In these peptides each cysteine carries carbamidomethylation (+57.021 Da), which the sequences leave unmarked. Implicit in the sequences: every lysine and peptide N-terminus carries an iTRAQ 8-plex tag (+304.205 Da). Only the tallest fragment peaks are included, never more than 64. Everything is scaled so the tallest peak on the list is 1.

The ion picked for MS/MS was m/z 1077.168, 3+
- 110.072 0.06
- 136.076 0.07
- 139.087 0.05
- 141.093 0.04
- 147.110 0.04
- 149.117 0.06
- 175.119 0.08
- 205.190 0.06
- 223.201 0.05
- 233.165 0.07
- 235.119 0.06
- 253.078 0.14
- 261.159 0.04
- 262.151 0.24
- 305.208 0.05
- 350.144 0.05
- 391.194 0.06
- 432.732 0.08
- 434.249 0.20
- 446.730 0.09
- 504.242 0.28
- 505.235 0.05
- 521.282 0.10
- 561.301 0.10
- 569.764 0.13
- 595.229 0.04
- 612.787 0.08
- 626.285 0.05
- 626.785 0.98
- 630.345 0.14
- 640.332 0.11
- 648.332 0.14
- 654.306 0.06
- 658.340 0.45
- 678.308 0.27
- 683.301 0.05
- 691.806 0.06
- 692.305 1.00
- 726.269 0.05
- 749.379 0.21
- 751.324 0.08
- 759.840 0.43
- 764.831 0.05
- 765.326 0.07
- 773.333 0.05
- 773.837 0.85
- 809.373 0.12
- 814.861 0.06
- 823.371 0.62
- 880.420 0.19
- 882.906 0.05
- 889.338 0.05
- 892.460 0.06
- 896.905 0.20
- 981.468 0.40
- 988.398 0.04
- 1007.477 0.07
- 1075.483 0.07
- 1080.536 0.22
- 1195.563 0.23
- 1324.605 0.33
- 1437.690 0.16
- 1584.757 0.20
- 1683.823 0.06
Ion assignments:
| m/z | ion |
|---|---|
| 175.119 | y1 +R |
| 262.151 | y2 +S |
| 391.194 | y3 +E |
| 561.301 | y5 +GI |
| 648.332 | y6 +S |
| 749.379 | y7 +T |
| 880.420 | y8 +M |
| 981.468 | y9 +T |
| 1080.536 | y10 +V |
| 1195.563 | y11 +D |
| 1324.605 | y12 +E |
| 1437.690 | y13 +I |
| 1584.757 | y14 +F |
| 1683.823 | y15 +V |
| 434.249 | b1 +E |
| 521.282 | b2 +S |
| 658.340 | b3 +H |
| 892.460 | b5 +PH |
| 446.730 | b5++ |
| 1007.477 | b6 +D |
| 504.242 | b6++ |
| 569.764 | b7++ +M |
| 626.785 | b8++ +N |
| 692.305 | b9++ +M |
| 773.837 | b10++ +Y |
| 823.371 | b11++ +V |
| 896.905 | b12++ +F |
| 1075.483 | b15++ +IED |
| 640.332 | b3-H2O |
| 683.301 | b9-H2O++ |
| 764.831 | b10-H2O++ |
| 765.326 | b10-NH3++ |
| 814.861 | b11-NH3++ |
| 630.345 | a3 |
| 233.165 | int. FI-CO |
| 235.119 | int. HP |
| 261.159 | int. FI |
| 350.144 | int. PHD |
| 595.229 | int. PHDMN |
| 726.269 | int. PHDMNM |
| 110.072 | imm. H |
| 136.076 | imm. Y |
Matches: {"ESHPHDMNMYVFIEDVTMTSGIESR": 0.99}
Share of listed intensity explained: 81%
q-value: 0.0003
Order not shown by the fragments: P4-H5, G21-I22

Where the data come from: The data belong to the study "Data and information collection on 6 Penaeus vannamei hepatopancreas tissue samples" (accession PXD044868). The sample material stems from Penaeus vannamei. Sample conditions: material: hepatopancreas; treatment: white spot syndrome virus infection; time: 12 h post infection. The proteins were cleaved with trypsin. Instrument = Q Exactive HF.